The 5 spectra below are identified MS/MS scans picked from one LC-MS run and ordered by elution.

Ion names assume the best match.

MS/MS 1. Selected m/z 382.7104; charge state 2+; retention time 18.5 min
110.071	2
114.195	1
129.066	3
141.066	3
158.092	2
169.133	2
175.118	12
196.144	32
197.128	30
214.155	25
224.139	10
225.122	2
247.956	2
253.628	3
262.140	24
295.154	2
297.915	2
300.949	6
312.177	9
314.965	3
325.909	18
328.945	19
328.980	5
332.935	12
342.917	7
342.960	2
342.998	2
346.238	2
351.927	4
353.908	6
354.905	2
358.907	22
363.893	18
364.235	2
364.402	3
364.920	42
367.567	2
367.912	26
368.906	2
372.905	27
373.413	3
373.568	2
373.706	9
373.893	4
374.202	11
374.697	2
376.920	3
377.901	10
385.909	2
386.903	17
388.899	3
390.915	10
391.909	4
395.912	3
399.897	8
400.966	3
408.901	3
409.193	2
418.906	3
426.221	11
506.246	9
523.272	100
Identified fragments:
175.12: y1 +R
312.18: y2 +H
426.22: y3 +N
523.27: y4 +P
262.14: y4^2
158.09: y1-NH3
295.15: y2-NH3
409.19: y3-NH3
506.25: y4-NH3
253.63: y4-NH3^2
224.14: b2-H2O
225.12: b2-NH3
214.16: a2
373.71: prec-H2O^2
110.07: Imm-H
Sequences that fit:
#1 QLPNHR (95%)
From protein: Putative protein-lysine deacylase ABHD14B (ABHD14B, Q96IU4)
Position in protein: 174-179
Protein's organism: Homo sapiens
Precursor neutral mass: 763.406 Da

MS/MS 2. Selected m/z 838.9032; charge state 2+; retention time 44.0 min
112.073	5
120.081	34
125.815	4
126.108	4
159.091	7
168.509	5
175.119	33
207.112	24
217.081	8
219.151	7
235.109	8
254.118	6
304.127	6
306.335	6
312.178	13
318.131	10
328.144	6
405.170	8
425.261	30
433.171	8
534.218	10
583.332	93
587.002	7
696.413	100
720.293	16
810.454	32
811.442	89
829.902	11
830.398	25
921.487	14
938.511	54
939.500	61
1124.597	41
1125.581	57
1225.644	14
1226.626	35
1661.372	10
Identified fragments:
175.12: y1 +R
312.18: y2 +H
425.26: y3 +L
583.33: y5 +GT
696.41: y6 +L
811.44: y7 +N(+0.98)
939.50: y8 +Q
1125.58: y9 +W
1226.63: y10 +T
235.11: b2 +FS
921.49: y8-H2O
304.13: b3-H2O
433.17: b4-H2O
534.22: b5-H2O
720.29: b6-H2O
207.11: a2
829.90: prec-H2O^2
830.40: prec-NH3^2
217.08: int(SE)
318.13: int(SET)
120.08: Imm-F
159.09: Imm-W
Sequences that fit:
#1 FSSETWQN(+0.98)LGTLHR (90%)
#2 FSSETWQ(+0.98)NLGTLHR (10%)
The doubt is over which residue is modified.
From protein: Putative protein-lysine deacylase ABHD14B (ABHD14B, Q96IU4)
Position in protein: 43-56
Protein's organism: Homo sapiens
Precursor neutral mass: 1675.792 Da

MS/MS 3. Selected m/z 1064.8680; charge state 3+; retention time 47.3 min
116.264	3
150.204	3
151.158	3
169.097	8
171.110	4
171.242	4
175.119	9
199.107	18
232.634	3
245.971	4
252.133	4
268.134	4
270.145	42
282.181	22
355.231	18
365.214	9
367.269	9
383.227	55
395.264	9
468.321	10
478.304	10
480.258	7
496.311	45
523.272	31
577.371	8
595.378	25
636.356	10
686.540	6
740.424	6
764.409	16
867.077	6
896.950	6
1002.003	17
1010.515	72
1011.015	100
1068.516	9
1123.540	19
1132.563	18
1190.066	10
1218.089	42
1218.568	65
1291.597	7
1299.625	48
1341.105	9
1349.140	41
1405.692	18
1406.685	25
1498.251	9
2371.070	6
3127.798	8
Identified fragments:
175.12: y1 +R
523.27: y4 +PNH
636.36: y5 +L
764.41: y6 +Q
1010.52: y17^2
1218.09: y21^2
1349.14: y23^2 +VY
1405.69: y24^2 +I
199.11: b2 +TP
270.15: b3 +A
383.23: b4 +L
496.31: b5 +I
595.38: b6 +V
1002.00: y17-NH3^2
1123.54: y19-NH3^2
252.13: b3-H2O
365.21: b4-H2O
478.30: b5-H2O
577.37: b6-H2O
740.42: b7-H2O
171.11: a2
355.23: a4
169.10: int(PA)
282.18: int(PAL)
395.26: int(PALI)
1011.02: y17^2+i
Sequences that fit:
#1 TPALIVYGDQDPMGQTSFEHLKQLPNHR (90%)
From protein: Putative protein-lysine deacylase ABHD14B (ABHD14B, Q96IU4)
Position in protein: 152-179
Protein's organism: Homo sapiens
Precursor neutral mass: 3191.582 Da

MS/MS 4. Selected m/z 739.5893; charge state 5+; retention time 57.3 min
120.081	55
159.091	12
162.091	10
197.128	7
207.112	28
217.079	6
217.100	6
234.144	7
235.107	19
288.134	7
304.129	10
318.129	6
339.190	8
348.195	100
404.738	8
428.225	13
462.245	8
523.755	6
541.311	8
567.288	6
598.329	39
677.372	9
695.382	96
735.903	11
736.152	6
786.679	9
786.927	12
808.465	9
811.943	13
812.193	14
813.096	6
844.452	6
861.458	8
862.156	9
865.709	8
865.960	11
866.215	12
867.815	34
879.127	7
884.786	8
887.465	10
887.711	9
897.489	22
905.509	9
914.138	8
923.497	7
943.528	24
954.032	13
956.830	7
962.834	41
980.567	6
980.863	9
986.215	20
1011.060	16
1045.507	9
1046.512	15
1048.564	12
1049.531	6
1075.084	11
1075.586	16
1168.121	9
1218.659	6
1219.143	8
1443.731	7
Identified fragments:
234.14: y2 +SK
428.23: y4 +GH
541.31: y5 +L
598.33: y6 +G
695.38: y7 +P
348.20: y7^2
808.47: y8 +L
404.74: y8^2
923.50: y9 +D
462.25: y9^2
867.82: y25^3
905.51: y26^3 +L
943.53: y27^3 +N
986.22: y28^3 +Q
235.11: b2 +FS
1049.53: b19^2
1443.73: b26^2
962.83: b26^3
677.37: y7-H2O
339.19: y7-H2O^2
217.10: b2-H2O
304.13: b3-H2O
207.11: a2
288.13: int(TW)
318.13: int(SET)
120.08: Imm-F
159.09: Imm-W
Sequences that fit:
#1 FSSETWQNLGTLHRLAQAGYRAVAIDLPGLGHSK (90%)
From protein: Putative protein-lysine deacylase ABHD14B (ABHD14B, Q96IU4)
Position in protein: 43-76
Protein's organism: Homo sapiens
Precursor neutral mass: 3692.910 Da

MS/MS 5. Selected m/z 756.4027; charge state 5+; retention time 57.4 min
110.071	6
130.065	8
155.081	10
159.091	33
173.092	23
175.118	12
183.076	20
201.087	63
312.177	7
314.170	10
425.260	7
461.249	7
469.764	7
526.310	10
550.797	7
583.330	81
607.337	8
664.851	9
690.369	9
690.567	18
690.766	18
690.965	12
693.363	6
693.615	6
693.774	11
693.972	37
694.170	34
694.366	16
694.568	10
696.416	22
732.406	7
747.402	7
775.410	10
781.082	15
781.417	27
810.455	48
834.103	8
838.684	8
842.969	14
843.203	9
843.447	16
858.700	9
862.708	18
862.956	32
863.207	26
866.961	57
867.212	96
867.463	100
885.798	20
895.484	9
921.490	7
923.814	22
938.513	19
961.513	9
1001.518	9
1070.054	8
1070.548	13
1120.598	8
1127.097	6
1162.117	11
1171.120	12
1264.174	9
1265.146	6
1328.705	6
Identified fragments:
175.12: y1 +R
312.18: y2 +H
425.26: y3 +L
526.31: y4 +T
583.33: y5 +G
696.42: y6 +L
810.46: y7 +N
938.51: y8 +Q
469.76: y8^2
1001.52: y17^2
1070.05: y18^2 +H
693.77: y31^5
201.09: b2 +EA
314.17: b3 +L
921.49: y8-NH3
461.25: y8-NH3^2
183.08: b2-H2O
173.09: a2
110.07: Imm-H
159.09: Imm-W
693.97: y31^5+i
694.17: y31^5+2i
694.37: y31^5+3i
1070.55: y18^2+i
Sequences that fit:
#1 EALPGSGQARFSVLLLHGIRFSSETWQNLGTLHR (90%)
From protein: Putative protein-lysine deacylase ABHD14B (ABHD14B, Q96IU4)
Position in protein: 23-56
Protein's organism: Homo sapiens
Precursor neutral mass: 3776.977 Da

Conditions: The specimen is from Homo sapiens. The peptides result from digestion with trypsin. Fragmentation method: HCD.